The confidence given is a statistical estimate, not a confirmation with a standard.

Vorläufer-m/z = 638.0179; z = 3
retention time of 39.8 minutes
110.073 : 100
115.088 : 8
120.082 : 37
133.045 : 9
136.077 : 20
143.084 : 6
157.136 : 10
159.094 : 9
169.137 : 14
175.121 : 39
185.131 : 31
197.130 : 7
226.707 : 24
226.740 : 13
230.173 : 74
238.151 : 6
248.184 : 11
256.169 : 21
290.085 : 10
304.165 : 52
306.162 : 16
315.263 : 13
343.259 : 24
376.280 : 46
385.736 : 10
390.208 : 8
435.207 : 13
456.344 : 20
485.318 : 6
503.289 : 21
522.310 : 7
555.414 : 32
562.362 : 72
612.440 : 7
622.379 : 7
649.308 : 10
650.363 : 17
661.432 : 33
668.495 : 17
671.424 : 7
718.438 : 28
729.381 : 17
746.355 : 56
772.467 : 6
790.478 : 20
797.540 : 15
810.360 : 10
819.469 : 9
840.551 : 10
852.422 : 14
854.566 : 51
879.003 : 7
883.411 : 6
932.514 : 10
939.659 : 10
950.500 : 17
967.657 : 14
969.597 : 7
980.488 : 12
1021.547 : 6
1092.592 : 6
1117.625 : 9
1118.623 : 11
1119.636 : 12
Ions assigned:
| m/z | ion |
|---|---|
| 175.12 | y1 |
| 522.31 | y4 |
| 718.44 | y6 |
| 819.47 | y7 |
| 390.21 | b1 |
| 503.29 | b2 |
| 650.36 | b3 |
| 852.42 | b5 |
| 980.49 | b6 |
| 622.38 | a3 |
| 120.08 | imm F |
| 133.05 | imm C(cam) |
| 136.08 | imm Y |
| 230.17 | whole tag |
Leading candidate: [TMT6plex]-C[Carbamidomethyl]IFSDQLTPVLAYR
Reliability: very strong
Elemental formula: C84[13C]4H139N20[15N]O24S; Monoisotopic mass: 1911.0127 Da; Error: +10.0 ppm; Explained intensity: 24%; Cleavages seen: 9 of 13; Observed mass: 1911.032 Da; Residues whose order the peaks leave open: S4-D5, P9-V10, L11-Y13
Probable second peptide in the scan: [TMT6plex]-ILVIEGLHPM[Oxidation]FDER (3+, m/z 638.70): y2 304.17, b2 456.34, b3 555.41, b4 668.50, b5 797.54, y6 810.36, b6 854.57, b7 967.66

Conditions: Sample source (organism): Arabidopsis thaliana. The study compares the proteome response to endoplasmic reticulum stress, induced by tunicamycin, in seedlings of two Arabidopsis ecotypes (Col and Ler) differing in stress sensitivity, with a bzip28 bzip60 double mutant in the Col background as a further control. Untreated and treated seedlings were analysed in three biological replicates using TMT isobaric labelling, so each run holds a mix of conditions. Recorded for this sample: material: whole seedlings. The sample was digested using trypsin. Peptides were fragmented with HCD and the spectra were recorded on Q Exactive.